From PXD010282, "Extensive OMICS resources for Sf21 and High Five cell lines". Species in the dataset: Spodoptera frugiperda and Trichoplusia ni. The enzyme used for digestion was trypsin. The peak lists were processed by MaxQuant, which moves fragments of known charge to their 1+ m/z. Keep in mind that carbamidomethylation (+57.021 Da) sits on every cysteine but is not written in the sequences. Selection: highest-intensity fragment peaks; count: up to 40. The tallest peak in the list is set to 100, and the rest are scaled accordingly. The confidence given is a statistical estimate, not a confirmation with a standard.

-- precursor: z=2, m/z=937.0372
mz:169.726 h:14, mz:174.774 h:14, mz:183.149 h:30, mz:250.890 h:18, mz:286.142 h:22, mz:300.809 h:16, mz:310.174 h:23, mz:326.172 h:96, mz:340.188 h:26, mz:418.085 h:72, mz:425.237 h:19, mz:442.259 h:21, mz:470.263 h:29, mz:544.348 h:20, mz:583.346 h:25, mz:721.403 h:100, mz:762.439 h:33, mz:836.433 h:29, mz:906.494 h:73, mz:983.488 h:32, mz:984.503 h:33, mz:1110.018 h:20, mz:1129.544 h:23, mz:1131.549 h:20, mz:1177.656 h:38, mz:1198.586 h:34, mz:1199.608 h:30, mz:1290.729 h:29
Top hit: VADALIIASLGSPELLYK, 0.90
Modified residues: none | Error: -0.5 ppm | Bond coverage: 7 of 17
Peak identities:
286.142 → b3
310.174 → y2
340.188 → int(PEL)
470.263 → b5
583.346 → b6
762.439 → y6
906.494 → y8
1177.656 → y11
1290.729 → y12